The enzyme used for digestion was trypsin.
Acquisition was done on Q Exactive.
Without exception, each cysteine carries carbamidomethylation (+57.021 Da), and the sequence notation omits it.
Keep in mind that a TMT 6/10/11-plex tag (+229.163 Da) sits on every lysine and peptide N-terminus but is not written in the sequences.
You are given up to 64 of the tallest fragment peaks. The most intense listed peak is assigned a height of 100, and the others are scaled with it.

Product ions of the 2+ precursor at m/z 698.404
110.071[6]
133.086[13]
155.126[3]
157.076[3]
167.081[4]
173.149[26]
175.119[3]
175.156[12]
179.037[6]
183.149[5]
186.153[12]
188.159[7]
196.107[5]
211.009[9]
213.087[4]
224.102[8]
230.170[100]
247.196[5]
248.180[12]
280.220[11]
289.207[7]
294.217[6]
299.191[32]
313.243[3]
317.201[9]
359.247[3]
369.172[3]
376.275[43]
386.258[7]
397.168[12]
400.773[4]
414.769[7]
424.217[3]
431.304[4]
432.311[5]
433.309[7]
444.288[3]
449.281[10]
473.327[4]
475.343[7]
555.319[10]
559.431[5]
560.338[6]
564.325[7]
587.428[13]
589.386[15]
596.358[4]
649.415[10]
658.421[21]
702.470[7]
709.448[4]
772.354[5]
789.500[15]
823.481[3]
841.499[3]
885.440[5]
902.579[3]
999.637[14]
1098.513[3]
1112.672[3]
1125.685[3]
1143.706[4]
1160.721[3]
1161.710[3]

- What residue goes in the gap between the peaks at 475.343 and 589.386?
  The step is 114.043; asparagine (N) has residue mass 114.043 and matches it.

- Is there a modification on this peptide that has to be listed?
  Yes, specifically phosphorylation on S1.

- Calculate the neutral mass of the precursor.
  Neutral mass: 1394.793 Da; formula: (m/z − 1.00728) × 2.

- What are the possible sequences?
  1) S(+79.97)PISINVK - 99%

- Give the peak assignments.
  tag ion 230.170, y1-NH3+ 359.247, a1+ 369.172, y1+ 376.275, b1+ 397.168, y2+ 475.343, y3+ 589.386, b4-H3PO4+ 596.358, prec-H3PO4++ 649.415, y4+ 702.470, b5-H3PO4+ 709.448, y5+ 789.500, b6-H3PO4+ 823.481, y6+ 902.579, y7+ 999.637

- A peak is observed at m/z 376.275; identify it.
  That's y1+ at m/z 376.275, in other words the last residue (K), charge 1+.

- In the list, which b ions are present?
  b1.